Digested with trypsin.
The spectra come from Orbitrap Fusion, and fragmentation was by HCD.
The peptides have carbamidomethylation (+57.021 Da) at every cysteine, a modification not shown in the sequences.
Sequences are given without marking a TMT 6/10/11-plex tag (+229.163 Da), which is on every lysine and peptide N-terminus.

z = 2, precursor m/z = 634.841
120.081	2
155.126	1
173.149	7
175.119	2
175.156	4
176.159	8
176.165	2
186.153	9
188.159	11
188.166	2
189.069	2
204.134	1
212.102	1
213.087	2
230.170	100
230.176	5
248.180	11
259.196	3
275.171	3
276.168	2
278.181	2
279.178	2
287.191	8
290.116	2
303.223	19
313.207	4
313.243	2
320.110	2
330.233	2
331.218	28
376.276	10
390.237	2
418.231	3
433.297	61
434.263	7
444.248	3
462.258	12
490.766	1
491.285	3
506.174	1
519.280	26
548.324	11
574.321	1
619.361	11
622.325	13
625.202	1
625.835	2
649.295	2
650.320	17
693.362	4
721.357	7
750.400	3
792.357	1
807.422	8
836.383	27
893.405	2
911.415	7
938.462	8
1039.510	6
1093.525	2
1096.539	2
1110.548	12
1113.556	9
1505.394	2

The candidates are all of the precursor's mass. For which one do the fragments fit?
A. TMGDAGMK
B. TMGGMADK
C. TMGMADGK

C = TMGMADGK.

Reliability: very strong, 99%
Fragment annotation:
189.069	internal MG
230.170	intact tag
303.223	a1
320.110	internal MGM
331.218	b1
376.276	y1
433.297	y2
434.263	a2
444.248	b2-H2O
462.258	b2
491.285	a3
519.280	b3
548.324	y3
619.361	y4
622.325	a4
625.835	parent-H2O++
650.320	b4
693.362	a5
721.357	b5
750.400	y5
807.422	y6
836.383	b6
893.405	b7
938.462	y7